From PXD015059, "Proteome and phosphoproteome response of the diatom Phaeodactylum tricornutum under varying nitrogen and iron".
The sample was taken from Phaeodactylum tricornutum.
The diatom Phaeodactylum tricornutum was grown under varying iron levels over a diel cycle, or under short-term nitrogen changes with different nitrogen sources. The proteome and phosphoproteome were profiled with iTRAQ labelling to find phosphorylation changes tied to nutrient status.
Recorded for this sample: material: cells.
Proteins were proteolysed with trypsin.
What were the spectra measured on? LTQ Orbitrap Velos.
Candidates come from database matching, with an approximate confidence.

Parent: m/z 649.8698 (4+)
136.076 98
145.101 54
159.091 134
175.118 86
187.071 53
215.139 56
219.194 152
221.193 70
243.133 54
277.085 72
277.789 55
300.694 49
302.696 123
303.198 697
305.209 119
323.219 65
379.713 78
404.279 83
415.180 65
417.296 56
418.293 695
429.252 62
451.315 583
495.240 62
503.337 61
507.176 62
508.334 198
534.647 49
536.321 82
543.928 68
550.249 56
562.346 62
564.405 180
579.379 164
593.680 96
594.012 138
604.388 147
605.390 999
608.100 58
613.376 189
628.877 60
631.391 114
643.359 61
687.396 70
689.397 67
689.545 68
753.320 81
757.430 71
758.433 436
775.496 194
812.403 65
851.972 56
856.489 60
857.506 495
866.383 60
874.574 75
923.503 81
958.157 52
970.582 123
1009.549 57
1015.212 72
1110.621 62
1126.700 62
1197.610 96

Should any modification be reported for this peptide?
Yes, the following: an iTRAQ 8-plex tag on the N-terminus, oxidation on M13 and an iTRAQ 8-plex tag on K19.

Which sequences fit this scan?
(+304.21)-IPGDAVITFDLEM(+15.99)VGLPGK(+304.21)
Est. probability: 99%

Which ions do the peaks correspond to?
* 451.315 = y1
* 508.334 = y2
* 605.390 = y3
* 303.198 = y3(2+)
* 775.496 = y5
* 874.574 = y6
* 418.293 = b1
* 687.396 = b4
* 758.433 = b5
* 857.506 = b6
* 970.582 = b7
* 187.071 = internal-DA
* 215.139 = internal-IT
* 243.133 = internal-LE
* 277.085 = internal-EM(+15.99)
* 305.209 = cleaved tag

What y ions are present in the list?
y1, y2, y3, y5 and y6.